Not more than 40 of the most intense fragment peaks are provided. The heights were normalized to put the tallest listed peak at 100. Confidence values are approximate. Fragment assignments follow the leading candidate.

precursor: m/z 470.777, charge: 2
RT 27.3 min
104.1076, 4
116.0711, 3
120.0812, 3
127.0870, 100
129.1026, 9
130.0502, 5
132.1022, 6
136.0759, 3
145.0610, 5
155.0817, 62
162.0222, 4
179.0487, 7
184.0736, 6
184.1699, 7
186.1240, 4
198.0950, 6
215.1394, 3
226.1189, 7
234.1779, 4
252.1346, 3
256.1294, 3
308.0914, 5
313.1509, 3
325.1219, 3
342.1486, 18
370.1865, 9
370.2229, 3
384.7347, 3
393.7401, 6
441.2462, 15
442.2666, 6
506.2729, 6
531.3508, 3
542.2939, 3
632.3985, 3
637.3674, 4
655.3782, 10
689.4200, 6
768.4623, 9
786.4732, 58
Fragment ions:
127.0870  a2
132.1022  y1
155.0817  b2
186.1240  GK internal
215.1394  TL internal
252.1346  b3
256.1294  PGT internal
313.1509  PGTG internal
384.7347  y8-H2O^2
393.7401  y8^2
441.2462  PGTGK internal
442.2666  y9^2
531.3508  y5
542.2939  PGTGKT internal
632.3985  y6
689.4200  y7
768.4623  y8-H2O
786.4732  y8
First choice: GPPGTGKTLL [50%]; or GPPGTGKTLI [50%]
Measured neutral mass: 939.539 Da

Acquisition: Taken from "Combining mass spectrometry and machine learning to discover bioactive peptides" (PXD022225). Organism: Mus musculus. Digestion enzyme: none used. MS2 fragmentation method: HCD.